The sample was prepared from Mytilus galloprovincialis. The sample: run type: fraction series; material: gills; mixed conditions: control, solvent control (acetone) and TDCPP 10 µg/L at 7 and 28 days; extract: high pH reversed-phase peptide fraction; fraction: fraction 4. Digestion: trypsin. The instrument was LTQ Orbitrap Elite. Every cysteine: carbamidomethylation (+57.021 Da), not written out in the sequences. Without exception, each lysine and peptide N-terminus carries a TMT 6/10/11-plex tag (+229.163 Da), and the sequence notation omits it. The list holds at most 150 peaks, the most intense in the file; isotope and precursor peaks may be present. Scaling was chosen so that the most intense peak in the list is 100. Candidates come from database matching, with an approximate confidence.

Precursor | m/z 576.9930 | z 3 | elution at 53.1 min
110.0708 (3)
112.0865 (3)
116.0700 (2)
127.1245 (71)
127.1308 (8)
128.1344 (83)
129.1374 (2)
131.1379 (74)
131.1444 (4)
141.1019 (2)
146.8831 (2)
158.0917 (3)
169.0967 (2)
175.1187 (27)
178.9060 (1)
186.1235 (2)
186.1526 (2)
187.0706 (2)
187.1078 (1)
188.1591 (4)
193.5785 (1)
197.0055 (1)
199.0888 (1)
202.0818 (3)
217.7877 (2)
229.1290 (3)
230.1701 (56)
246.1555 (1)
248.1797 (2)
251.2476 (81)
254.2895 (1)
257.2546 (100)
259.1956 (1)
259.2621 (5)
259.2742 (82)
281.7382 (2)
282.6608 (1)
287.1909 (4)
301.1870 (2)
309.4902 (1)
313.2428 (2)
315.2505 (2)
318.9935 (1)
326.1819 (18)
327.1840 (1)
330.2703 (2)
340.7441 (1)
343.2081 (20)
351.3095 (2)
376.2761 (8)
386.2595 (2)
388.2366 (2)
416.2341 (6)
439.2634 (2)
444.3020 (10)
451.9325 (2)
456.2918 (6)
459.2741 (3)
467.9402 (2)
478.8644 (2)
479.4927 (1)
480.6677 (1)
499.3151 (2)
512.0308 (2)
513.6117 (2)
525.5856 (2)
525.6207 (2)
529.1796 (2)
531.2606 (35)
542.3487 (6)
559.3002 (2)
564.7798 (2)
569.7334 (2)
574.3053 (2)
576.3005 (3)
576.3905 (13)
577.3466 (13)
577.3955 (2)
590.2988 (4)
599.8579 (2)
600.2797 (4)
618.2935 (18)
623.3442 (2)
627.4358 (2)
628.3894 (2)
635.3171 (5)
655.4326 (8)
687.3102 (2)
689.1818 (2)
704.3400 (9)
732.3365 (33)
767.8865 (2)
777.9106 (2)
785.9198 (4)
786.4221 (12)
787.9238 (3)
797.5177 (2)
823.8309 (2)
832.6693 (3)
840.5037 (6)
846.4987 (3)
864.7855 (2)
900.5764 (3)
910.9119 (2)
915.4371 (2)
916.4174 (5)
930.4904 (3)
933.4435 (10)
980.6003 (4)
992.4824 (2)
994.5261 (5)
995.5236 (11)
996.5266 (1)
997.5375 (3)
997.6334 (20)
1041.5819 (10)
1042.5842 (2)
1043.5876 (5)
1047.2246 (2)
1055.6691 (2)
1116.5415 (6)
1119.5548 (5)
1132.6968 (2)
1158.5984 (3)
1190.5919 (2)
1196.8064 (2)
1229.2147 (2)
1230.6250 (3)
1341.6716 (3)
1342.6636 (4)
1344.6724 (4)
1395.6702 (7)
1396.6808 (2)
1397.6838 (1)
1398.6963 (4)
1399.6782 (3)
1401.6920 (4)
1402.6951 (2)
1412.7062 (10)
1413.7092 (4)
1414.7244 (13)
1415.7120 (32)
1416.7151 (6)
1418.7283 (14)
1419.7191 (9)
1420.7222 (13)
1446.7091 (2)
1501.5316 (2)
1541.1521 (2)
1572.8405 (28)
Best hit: GEDSNPSKIPAR
Match confidence: almost certain, 99%
Modifications: only the fixed ones
Molecular formula: C68[13C]8H127N19[15N]2O24
Calculated monoisotopic mass: 1727.9572 Da
Intensity explained: 44%
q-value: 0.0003
Protein match: Rootletin (MGAL_10B030738, A0A8B6DTX0)
Protein positions: 64-75
Neutral mass: 1727.957 Da
Stretches of unproven order: none
Fragment annotation: 175.1187 y1, 246.1555 y2, 343.2081 y3, 456.2918 y4, 900.5764 y6, 997.6334 y7, 499.3151 y7(2+), 599.8579 y9(2+), 287.1909 b1, 416.2341 b2, 531.2606 b3, 618.2935 b4, 732.3365 b5, 916.4174 b7, 158.0917 y1-17, 229.1290 y2-17, 326.1819 y3-17, 439.2634 y4-17, 980.6003 y7-17, 600.2797 b4-18, 259.1956 a1, 388.2366 a2, 590.2988 a4, 704.3400 a5, 542.3487 int PSK, 655.4326 int PSKI, 112.0865 Imm-R-17, 230.1701 tag ion, 127.1245 tag reporter, 127.1308 tag reporter, 128.1344 tag reporter, 129.1374 tag reporter, 131.1379 tag reporter, 131.1444 tag reporter, 327.1840 y3-17 M+1